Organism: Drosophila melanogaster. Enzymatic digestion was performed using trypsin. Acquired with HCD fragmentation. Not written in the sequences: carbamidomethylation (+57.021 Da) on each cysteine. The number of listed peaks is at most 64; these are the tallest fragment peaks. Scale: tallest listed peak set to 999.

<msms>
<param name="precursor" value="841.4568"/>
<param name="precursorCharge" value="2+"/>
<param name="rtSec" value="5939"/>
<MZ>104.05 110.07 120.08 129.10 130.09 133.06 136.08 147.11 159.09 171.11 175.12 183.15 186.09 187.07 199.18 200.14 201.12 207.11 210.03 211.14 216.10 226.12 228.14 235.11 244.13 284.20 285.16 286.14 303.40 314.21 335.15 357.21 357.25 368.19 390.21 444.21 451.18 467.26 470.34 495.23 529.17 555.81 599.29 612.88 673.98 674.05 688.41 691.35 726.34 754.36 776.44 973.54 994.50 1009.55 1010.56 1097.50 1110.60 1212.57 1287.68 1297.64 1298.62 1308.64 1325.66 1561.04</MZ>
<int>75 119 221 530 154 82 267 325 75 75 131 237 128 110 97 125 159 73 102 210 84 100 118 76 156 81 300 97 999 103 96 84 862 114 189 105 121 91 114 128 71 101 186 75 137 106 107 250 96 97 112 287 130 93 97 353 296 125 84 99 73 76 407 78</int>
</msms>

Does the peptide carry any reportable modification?
No modifications to list.

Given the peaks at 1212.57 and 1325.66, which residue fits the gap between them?
The gap equals 113.09 and corresponds to leucine or isoleucine (L/I), which has a residue mass of 113.08.

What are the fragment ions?
- 104.05: immonium M
- 110.07: immonium H
- 129.10: y(1)-H2O
- 130.09: y(1)-NH3
- 147.11: y(1)
- 216.10: b(3)
- 286.14: int(GLD)
- 357.21: int(LDK)
- 357.25: y(3)
- 444.21: b(5)
- 470.34: y(4)
- 555.81: y(10)²⁺
- 688.41: y(6)
- 691.35: b(7)-H2O
- 973.54: y(9)
- 994.50: b(10)
- 1110.60: y(10)
- 1212.57: b(12)
- 1308.64: b(13)-NH3
- 1325.66: b(13)

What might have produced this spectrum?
{"ASGLDKHGLDSMLPIK": "confident, 99%"}

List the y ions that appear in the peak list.
y1, y3, y4, y6, y9 and y10.

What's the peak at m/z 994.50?
The ion observed at m/z 994.50 is b(10). It represents the first 10 residues (ASGLDKHGLD), charge 1+.

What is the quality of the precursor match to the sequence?
Theoretical m/z = 841.4507, thus error = +7.2 ppm.